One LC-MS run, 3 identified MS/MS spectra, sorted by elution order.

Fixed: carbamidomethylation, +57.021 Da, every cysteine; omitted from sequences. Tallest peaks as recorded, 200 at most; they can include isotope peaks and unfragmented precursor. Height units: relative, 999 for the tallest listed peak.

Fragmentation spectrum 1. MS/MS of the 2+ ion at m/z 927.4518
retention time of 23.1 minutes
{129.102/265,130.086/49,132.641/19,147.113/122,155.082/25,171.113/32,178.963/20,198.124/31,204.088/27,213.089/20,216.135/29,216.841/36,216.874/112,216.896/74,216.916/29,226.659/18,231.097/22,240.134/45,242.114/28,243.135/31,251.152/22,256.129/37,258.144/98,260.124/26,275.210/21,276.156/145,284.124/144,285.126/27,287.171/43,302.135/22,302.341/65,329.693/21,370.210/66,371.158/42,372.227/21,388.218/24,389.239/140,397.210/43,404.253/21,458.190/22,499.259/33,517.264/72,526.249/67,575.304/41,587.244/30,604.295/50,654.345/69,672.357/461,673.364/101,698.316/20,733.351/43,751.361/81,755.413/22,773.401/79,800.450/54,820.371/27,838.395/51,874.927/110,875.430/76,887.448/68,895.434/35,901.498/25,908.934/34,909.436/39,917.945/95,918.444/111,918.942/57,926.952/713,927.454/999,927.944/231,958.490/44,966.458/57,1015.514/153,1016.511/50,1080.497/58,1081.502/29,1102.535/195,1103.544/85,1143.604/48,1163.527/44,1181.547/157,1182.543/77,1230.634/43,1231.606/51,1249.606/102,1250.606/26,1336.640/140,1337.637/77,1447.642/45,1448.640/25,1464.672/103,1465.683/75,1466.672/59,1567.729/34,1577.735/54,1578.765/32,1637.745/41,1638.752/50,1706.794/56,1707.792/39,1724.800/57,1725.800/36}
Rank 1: KSATESFSGANTPGEIEK picked at isotope +1 (prob. 99%)
Mods: none; Matched intensity: 81%; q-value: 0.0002; Neutral mass: 1852.889 Da (M+1 peak); Residues the ladder does not order: G14-E15
Ions assigned: y1-H2O = 129.102; y1-NH3 = 130.086; y1 = 147.113; internal PG = 155.082; b2-H2O = 198.124; internal TE-H2O = 213.089; b2 = 216.135; internal TE = 231.097; internal SAT-H2O = 242.114; internal EI = 243.135; internal TPG = 256.129; y2-H2O = 258.144; internal SAT = 260.124; y2 = 276.156; internal PGE = 284.124; internal PGE M+1 = 285.126; b3 = 287.171; internal ATE = 302.135; b4-H2O = 370.210; b4 = 388.218; y3 = 389.239; internal PGEI = 397.210; b5-H2O = 499.259; b5 = 517.264; internal PGEIE = 526.249; y5 = 575.304; b6 = 604.295; y6-H2O = 654.345; y6 = 672.357; y6 M+1 = 673.364; y14++ = 733.351; b7 = 751.361; y7 = 773.401; b8-H2O = 820.371; b8 = 838.395; y8 = 887.448; precursor-H2O++ = 917.945; precursor-H2O++ M+1 = 918.444; precursor-H2O++ M+2 = 918.942; precursor++ = 926.952; precursor++ M+1 = 927.454; y9 = 958.490; b10 = 966.458; y10 = 1015.514; y10 M+1 = 1016.511; b11 = 1080.497; b11 M+1 = 1081.502; y11 = 1102.535; y11 M+1 = 1103.544; b12-H2O = 1163.527; b12 = 1181.547; b12 M+1 = 1182.543; y12-H2O = 1231.606; y12 = 1249.606; y12 M+1 = 1250.606; y13 = 1336.640; y13 M+1 = 1337.637; b15-NH3 = 1447.642; b15-NH3 M+1 = 1448.640; b15 = 1464.672; b15 M+1 = 1465.683; b16 = 1577.735; y16 = 1637.745; y16 M+1 = 1638.752; b17 = 1706.794; b17 M+1 = 1707.792; y17 = 1724.800; y17 M+1 = 1725.800

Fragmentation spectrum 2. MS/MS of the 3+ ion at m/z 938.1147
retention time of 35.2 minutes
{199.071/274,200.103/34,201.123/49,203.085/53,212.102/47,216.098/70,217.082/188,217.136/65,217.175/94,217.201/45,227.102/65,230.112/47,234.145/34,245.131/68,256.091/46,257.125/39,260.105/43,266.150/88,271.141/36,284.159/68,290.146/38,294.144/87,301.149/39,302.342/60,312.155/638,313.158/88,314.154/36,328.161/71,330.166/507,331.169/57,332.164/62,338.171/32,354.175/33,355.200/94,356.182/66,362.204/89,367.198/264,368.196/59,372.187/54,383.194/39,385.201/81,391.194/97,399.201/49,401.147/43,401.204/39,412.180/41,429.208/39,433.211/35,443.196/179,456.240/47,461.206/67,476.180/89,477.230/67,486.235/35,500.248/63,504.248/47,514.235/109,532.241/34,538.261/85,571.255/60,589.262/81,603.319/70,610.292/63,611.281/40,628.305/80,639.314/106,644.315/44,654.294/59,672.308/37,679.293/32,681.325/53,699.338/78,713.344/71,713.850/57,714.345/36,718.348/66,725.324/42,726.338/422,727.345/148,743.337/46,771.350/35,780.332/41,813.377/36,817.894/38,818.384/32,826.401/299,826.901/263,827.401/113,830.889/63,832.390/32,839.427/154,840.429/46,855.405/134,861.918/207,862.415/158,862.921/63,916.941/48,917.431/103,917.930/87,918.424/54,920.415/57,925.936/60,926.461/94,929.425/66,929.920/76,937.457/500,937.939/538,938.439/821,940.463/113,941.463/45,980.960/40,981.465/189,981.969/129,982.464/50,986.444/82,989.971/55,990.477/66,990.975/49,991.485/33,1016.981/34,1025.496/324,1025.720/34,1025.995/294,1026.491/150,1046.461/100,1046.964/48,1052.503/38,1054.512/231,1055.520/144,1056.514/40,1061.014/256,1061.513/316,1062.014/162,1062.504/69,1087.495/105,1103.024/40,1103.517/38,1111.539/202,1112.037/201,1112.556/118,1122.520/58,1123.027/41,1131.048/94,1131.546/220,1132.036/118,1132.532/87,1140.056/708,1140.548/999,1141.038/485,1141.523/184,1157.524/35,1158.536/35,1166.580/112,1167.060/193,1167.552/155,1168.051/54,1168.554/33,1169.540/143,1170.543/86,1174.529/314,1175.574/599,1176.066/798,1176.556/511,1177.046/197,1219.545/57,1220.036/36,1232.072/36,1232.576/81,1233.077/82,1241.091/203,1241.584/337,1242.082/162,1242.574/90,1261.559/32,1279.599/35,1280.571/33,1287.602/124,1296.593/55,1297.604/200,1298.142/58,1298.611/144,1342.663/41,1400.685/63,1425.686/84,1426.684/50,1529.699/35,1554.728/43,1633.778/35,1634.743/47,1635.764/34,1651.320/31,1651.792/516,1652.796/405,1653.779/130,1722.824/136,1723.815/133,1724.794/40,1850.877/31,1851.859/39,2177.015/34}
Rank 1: ESLMAGTAAQQAPEKQDNTISTFTDR picked at isotope +2 (prob. 99%)
Mods: none; Matched intensity: 68%; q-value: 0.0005; Neutral mass: 2811.322 Da (M+2 peak); Residues the ladder does not order: E1-S2, D25-R26
Ions assigned: b2-H2O = 199.071; internal AQ = 200.103; internal SL = 201.123; internal MA = 203.085; internal AGT-H2O = 212.102; internal NT = 216.098; b2 = 217.082; internal LM-CO = 217.136; internal PE = 227.102; internal AGT = 230.112; internal LM = 245.131; internal QQ = 257.125; internal MAG = 260.105; internal AAQ = 271.141; y2 = 290.146; internal AGTA = 301.149; b3-H2O = 312.155; b3-H2O M+1 = 313.158; internal SLM-H2O = 314.154; internal AQQ = 328.161; b3 = 330.166; b3 M+1 = 331.169; internal SLM = 332.164; internal PEK = 355.200; internal KQD = 372.187; y3 = 391.194; internal AAQQ = 399.201; a4 = 433.211; b4-H2O = 443.196; b4 = 461.206; a5 = 504.248; b5-H2O = 514.235; b5 = 532.241; y4 = 538.261; b6-H2O = 571.255; b6 = 589.262; y5 = 639.314; b7-H2O = 672.308; y12++ = 713.344; y12++ M+1 = 713.850; y12++ M+2 = 714.345; y6 = 726.338; y6 M+1 = 727.345; b8-H2O = 743.337; y14-NH3++ = 817.894; y14++ = 826.401; y14++ M+1 = 826.901; y14++ M+2 = 827.401; b9 = 832.390; y7 = 839.427; y7 M+1 = 840.429; y15++ = 861.918; y15++ M+1 = 862.415; y15++ M+2 = 862.921; y16-H2O++ = 916.941; y16-NH3++ = 917.431; y16-NH3++ M+1 = 917.930; y16-NH3++ M+2 = 918.424; y16++ = 925.936; y8 = 940.463; y8 M+1 = 941.463; y17-H2O++ = 980.960; y17-NH3++ = 981.465; y17-NH3++ M+1 = 981.969; y17-NH3++ M+2 = 982.464; b19++ = 986.444; y17++ = 989.971; y17++ M+1 = 990.477; y17++ M+2 = 990.975; y17++ M+3 = 991.485; y18-NH3++ = 1016.981; y18++ = 1025.496; y18++ M+1 = 1025.995; y18++ M+2 = 1026.491; y19-NH3++ = 1052.503; y9 = 1054.512; y9 M+1 = 1055.520; y9 M+2 = 1056.514; y19++ = 1061.014; y19++ M+1 = 1061.513; y19++ M+2 = 1062.014; y20-NH3++ = 1103.024; y20-NH3++ M+1 = 1103.517; y20++ = 1111.539; y20++ M+1 = 1112.037; y21-H2O++ = 1131.048; y21-NH3++ = 1131.546; y21++ = 1140.056; y21++ M+1 = 1140.548; b12-H2O = 1141.523; y22-H2O++ = 1166.580; y22-NH3++ = 1167.060; y22-NH3++ M+1 = 1167.552; y22-NH3++ M+2 = 1168.051; y22-NH3++ M+3 = 1168.554; y10 = 1169.540; y10 M+1 = 1170.543; y22++ = 1175.574; y22++ M+1 = 1176.066; y23-H2O++ = 1232.072; y23-NH3++ = 1232.576; y23-NH3++ M+1 = 1233.077; y23++ = 1241.091; y23++ M+1 = 1241.584; y23++ M+2 = 1242.082; y23++ M+3 = 1242.574; y11-H2O = 1279.599; y11-NH3 = 1280.571; y11 = 1297.604; y11 M+1 = 1298.611; y12 = 1425.686; y12 M+1 = 1426.684; y13 = 1554.728; y14-H2O = 1633.778; y14-NH3 = 1634.743; y14 = 1651.792; y14 M+1 = 1652.796; y15 = 1722.824; y15 M+1 = 1723.815; y16 = 1850.877

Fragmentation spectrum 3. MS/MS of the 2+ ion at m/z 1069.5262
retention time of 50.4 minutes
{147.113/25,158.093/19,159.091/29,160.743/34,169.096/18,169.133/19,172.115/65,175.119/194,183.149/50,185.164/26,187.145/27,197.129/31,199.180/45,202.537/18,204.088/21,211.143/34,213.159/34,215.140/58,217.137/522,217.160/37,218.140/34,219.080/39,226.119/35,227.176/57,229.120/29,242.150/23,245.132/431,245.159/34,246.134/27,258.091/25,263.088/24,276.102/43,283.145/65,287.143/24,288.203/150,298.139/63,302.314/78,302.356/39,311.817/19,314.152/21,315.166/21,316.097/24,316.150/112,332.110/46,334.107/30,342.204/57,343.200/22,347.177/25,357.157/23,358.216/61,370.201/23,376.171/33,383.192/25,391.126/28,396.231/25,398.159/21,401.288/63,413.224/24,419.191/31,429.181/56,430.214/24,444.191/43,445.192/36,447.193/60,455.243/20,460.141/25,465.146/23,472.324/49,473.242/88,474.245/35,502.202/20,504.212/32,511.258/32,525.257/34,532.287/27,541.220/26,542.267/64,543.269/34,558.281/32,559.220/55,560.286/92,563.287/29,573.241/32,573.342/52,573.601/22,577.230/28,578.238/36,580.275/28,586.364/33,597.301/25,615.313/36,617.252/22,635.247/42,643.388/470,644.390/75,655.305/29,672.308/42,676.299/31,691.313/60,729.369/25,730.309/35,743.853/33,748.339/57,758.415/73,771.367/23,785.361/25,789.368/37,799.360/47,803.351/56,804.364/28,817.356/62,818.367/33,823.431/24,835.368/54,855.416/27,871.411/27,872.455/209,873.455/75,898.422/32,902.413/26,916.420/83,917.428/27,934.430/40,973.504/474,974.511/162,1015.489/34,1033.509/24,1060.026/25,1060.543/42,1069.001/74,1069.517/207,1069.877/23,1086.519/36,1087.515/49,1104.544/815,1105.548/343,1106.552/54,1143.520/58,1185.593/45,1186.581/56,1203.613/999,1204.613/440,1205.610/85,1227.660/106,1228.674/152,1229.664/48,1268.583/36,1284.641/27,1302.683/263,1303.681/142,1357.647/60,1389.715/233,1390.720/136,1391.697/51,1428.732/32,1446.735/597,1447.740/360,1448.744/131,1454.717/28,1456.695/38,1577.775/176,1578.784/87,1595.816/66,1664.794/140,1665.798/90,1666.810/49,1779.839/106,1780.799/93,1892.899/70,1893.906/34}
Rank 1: MILDSMGSVVMTNDGNAILR picked at isotope +1 (prob. 99%)
Mods: none; Matched intensity: 72%; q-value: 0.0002; Neutral mass: 2137.038 Da (M+1 peak); Residues the ladder does not order: M1-I2
Ions assigned: y1-NH3 = 158.093; y1 = 175.119; internal IL-CO = 199.180; a2 = 217.137; a2 M+1 = 218.140; internal SM = 219.080; internal IL = 227.176; internal LD = 229.120; b2 = 245.132; b2 M+1 = 246.134; internal SMG-H2O = 258.091; internal SMG = 276.102; y2 = 288.203; internal LDS-H2O = 298.139; internal DSM-H2O = 316.097; internal LDS = 316.150; internal DSM = 334.107; internal ILD = 342.204; internal GSVV = 343.200; b3 = 358.216; internal DSMG = 391.126; y3 = 401.288; internal LDSM = 447.193; y4 = 472.324; b4 = 473.242; b4 M+1 = 474.245; b5-H2O = 542.267; b5-H2O M+1 = 543.269; y5 = 586.364; y6 = 643.388; y6 M+1 = 644.390; b6 = 691.313; b7 = 748.339; y7 = 758.415; b8-H2O = 817.356; b8-H2O M+1 = 818.367; b8 = 835.368; y8 = 872.455; y8 M+1 = 873.455; b9-H2O = 916.420; b9-H2O M+1 = 917.428; b9 = 934.430; y9 = 973.504; y9 M+1 = 974.511; b10-H2O = 1015.489; b10 = 1033.509; precursor-H2O++ = 1060.026; y10-NH3 = 1087.515; y10 = 1104.544; y10 M+1 = 1105.548; y10 M+2 = 1106.552; y11-H2O = 1185.593; y11-NH3 = 1186.581; y11 = 1203.613; y11 M+1 = 1204.613; y11 M+2 = 1205.610; y12 = 1302.683; y12 M+1 = 1303.681; y13 = 1389.715; y13 M+1 = 1390.720; y14-H2O = 1428.732; y14 = 1446.735; y14 M+1 = 1447.740; y14 M+2 = 1448.744; y15 = 1577.775; y15 M+1 = 1578.784; y16 = 1664.794; y16 M+1 = 1665.798; y16 M+2 = 1666.810; y17 = 1779.839

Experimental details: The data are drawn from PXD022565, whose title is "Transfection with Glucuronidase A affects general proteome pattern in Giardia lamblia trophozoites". Sample from Giardia duodenalis assemblage B. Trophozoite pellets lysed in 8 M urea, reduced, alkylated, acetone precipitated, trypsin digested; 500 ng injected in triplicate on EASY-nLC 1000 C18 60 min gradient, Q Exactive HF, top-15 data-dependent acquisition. Experimental condition: strain: WBC6; material: trophozoites; genotype: wild type (untransfected); medium: modified TYI-S-33. Proteins were proteolysed with trypsin. Tandem mass spectra were obtained on Q Exactive HF by means of HCD fragmentation.